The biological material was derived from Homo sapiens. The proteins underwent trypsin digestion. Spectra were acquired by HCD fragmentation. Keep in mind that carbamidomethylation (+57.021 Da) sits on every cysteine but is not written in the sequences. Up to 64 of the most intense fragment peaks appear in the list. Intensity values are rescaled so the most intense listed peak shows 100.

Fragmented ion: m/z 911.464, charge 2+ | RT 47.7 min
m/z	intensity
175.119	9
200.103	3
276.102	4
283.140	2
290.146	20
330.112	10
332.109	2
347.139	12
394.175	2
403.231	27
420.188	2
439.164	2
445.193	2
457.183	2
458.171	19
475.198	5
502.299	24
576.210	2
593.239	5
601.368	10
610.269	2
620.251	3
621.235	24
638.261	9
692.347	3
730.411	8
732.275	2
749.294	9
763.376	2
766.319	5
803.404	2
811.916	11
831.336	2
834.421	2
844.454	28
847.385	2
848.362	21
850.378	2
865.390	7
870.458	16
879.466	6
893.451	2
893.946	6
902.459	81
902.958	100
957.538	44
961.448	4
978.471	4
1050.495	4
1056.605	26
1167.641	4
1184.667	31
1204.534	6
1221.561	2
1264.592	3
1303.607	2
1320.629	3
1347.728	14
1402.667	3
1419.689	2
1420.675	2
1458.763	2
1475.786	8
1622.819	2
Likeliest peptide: QAM(ox)QYQVLNEVVIDR
Certainty: 0.99
PTMs: oxidation on M3 | Chemical formula: C78H128N22O26S | Calculated monoisotopic mass: 1820.9091 Da | Share of listed intensity explained: 91% | Bond coverage: 13 of 14 | Source protein: NAD kinase (NADK, O95544) | Organism: Homo sapiens
Labelled peaks: y1 = 175.119, y2 = 290.146, y3 = 403.231, y4 = 502.299, y5 = 601.368, y6 = 730.411, y7 = 844.454, y8 = 957.538, y9 = 1056.605, y10 = 1184.667, y11 = 1347.728, y12 = 1475.786, y13 = 1622.819, y13 2+ = 811.916, b2 = 200.103, b3 = 347.139, b4 = 475.198, b5 = 638.261, b6 = 766.319, b7 = 865.390, b8 = 978.471, b10 = 1221.561, b11 = 1320.629, b12 = 1419.689, y10-NH3 = 1167.641, y12-NH3 = 1458.763, y13-NH3 2+ = 803.404, b3-CH4SO = 283.140, b3-NH3 = 330.112, b4-H2O = 457.183, b4-NH3 = 458.171, b5-H2O = 620.251, b5-NH3 = 621.235, b6-NH3 = 749.294, b7-H2O = 847.385, b7-NH3 = 848.362, b8-NH3 = 961.448, b10-NH3 = 1204.534, b11-NH3 = 1303.607, b12-NH3 = 1402.667, a5 = 610.269, precursor-CH4SO 2+ = 879.466, precursor-H2O 2+ = 902.459, precursor-NH3 2+ = 902.958, internal-M(ox)Q = 276.102, internal-QYQ = 420.188, internal-M(ox)QY = 439.164
Another precursor seems to contribute: SEDLLDVDTAAGGFQQR, charge 2, m/z 911.44; its peaks: b3 = 332.109, b4 = 445.193, y6 = 692.347, y8 = 834.421, y10 = 1050.495, y12 = 1264.592